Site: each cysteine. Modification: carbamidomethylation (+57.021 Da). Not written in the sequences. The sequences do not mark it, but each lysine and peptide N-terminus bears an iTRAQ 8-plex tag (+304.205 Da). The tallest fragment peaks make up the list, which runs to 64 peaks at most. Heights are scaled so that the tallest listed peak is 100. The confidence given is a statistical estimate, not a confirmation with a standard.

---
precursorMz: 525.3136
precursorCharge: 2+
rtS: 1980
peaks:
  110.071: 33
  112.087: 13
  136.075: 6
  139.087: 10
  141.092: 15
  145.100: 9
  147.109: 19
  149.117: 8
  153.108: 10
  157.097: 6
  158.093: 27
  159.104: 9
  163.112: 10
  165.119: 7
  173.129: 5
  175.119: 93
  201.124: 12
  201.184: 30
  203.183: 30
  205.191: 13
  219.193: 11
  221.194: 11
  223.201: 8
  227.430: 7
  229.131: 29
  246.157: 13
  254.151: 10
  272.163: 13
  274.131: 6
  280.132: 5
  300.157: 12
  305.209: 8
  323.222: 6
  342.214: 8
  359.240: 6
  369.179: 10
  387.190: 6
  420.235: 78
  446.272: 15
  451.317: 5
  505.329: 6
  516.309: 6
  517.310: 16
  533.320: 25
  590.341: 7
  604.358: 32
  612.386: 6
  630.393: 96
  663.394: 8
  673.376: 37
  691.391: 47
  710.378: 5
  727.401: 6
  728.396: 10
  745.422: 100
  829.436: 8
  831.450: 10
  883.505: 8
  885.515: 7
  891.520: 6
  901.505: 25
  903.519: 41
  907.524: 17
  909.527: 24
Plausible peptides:
#1 DLASIAR (confident, 99%)
Modifications: only the fixed ones
Backbone bonds with an ion: 6 of 6
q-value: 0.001
Taxon: Capra hircus
Order taken from the database: none
Peak identities:
| m/z | ion |
|---|---|
| 175.119 | y(1) |
| 246.157 | y(2) |
| 359.240 | y(3) |
| 446.272 | y(4) |
| 517.310 | y(5) |
| 630.393 | y(6) |
| 420.235 | b(1) |
| 533.320 | b(2) |
| 604.358 | b(3) |
| 691.391 | b(4) |
| 158.093 | y(1)-NH3 |
| 229.131 | y(2)-NH3 |
| 342.214 | y(3)-NH3 |
| 612.386 | y(6)-H2O |
| 673.376 | b(4)-H2O |
| 505.329 | a(2) |
| 663.394 | a(4) |
| 516.309 | prec-H2O^2+ |
| 173.129 | int SI-CO |
| 201.124 | int SI |
| 254.151 | int LAS-H2O |
| 272.163 | int LAS |
| 112.087 | imm. R-NH3 |

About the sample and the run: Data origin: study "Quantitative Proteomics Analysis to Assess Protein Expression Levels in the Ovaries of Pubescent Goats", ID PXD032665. Biological source: Capra hircus. Experimental condition: strain: Anhui white goat; material: ovary; itraq mix: prepubertal and pubertal ovaries. For digestion, trypsin was used. Measurements were performed with Q Exactive HF as the instrument.